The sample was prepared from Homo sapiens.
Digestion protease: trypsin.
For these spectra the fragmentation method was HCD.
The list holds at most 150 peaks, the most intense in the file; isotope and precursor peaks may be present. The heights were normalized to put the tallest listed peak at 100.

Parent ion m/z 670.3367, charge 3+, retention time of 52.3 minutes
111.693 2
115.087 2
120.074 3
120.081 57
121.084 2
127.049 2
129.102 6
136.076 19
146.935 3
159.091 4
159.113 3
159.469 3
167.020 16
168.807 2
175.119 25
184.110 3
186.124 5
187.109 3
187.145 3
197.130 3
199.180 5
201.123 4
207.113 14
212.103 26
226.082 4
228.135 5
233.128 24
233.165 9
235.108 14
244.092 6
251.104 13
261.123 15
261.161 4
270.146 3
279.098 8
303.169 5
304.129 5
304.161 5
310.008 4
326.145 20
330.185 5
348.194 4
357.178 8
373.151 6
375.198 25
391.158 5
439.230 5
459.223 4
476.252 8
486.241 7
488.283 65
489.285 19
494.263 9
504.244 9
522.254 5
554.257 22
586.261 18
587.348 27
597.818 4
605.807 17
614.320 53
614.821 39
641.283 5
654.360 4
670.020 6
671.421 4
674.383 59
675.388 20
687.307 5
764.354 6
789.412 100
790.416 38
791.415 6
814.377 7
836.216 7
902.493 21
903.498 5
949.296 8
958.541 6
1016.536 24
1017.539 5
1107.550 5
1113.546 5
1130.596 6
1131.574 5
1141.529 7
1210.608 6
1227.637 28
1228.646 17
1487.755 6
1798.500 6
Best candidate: FSSSLPYPNNLN(deam)SVLAER
Estimated confidence: very strong, 99%
Modifications: deamidation on N12 | Error: -0.9 ppm | Cleavages seen: 12 of 17 | Protein: Inhibitor of nuclear factor kappa-B kinase subunit beta (IKBKB, O14920) | Position in protein: 255-272 | Organism: Homo sapiens | Order not fixed by the main ion series: F1-S2, S3-L5, P6-Y7, P8-N9
Ion assignments: 120.081 immonium F; 121.084 immonium F isotope; 136.076 immonium Y; 159.113 internal SV-CO; 175.119 y1; 187.109 internal SV; 201.123 internal SL; 207.113 a2; 212.103 internal PN; 228.135 internal NL; 233.128 internal PY-CO; 235.108 b2; 261.123 internal PY; 304.129 b3-H2O; 304.161 y2; 326.145 internal PNN; 375.198 y3; 391.158 b4-H2O; 439.230 internal PNNL; 488.283 y4; 489.285 y4 isotope; 494.263 a5; 504.244 b5-H2O; 522.254 b5; 554.257 internal PNNLN(deam); 586.261 internal PYPNN; 587.348 y5; 605.807 y11-NH3++; 614.320 y11++; 614.821 y11++ isotope; 674.383 y6; 675.388 y6 isotope; 764.354 b7-H2O; 789.412 y7; 790.416 y7 isotope; 791.415 y7 2nd isotope; 902.493 y8; 903.498 y8 isotope; 1016.536 y9; 1017.539 y9 isotope; 1113.546 y10-NH3; 1210.608 y11-NH3; 1227.637 y11; 1228.646 y11 isotope; 1487.755 y13